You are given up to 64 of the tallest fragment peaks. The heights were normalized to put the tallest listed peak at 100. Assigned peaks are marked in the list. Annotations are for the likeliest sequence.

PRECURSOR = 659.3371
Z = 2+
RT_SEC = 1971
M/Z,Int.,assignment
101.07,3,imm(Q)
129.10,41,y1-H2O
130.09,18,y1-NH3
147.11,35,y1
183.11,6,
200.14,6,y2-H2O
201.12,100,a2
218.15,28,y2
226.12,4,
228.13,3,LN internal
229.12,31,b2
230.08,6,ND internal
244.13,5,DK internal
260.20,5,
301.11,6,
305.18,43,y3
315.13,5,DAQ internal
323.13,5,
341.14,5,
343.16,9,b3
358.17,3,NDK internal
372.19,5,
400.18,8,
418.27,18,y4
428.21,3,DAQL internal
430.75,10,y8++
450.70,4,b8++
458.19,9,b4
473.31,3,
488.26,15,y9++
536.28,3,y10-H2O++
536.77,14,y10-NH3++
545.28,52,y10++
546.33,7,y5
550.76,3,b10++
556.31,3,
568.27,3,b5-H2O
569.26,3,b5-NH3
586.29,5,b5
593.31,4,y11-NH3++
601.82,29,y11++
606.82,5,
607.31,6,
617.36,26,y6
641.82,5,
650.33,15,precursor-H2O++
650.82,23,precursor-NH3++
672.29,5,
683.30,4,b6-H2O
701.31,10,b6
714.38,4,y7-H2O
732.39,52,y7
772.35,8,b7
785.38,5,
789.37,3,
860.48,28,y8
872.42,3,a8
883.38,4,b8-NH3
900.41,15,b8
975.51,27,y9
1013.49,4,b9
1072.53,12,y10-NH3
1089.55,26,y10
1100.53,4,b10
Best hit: DLNDKDAQLSAK
ID confidence: firm
Modified residues: none; Chemical formula: C54H92N16O22; Theoretical neutral mass: 1316.6572 Da; Precursor mass error: +1.8 ppm; Explained intensity: 91%; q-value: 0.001; Precursor neutral mass: 1316.660 Da; Stretches of unproven order: none

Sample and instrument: The biological source of the sample is Segatella baroniae B14. Protein extraction, SDS-PAGE, in-gel tryptic digest, STAGE tips; nano-LC (C18, 110 min gradient) on Q Exactive HF-X, label-free quantification with MaxQuant. For digestion, trypsin was used. Acquired with HCD fragmentation.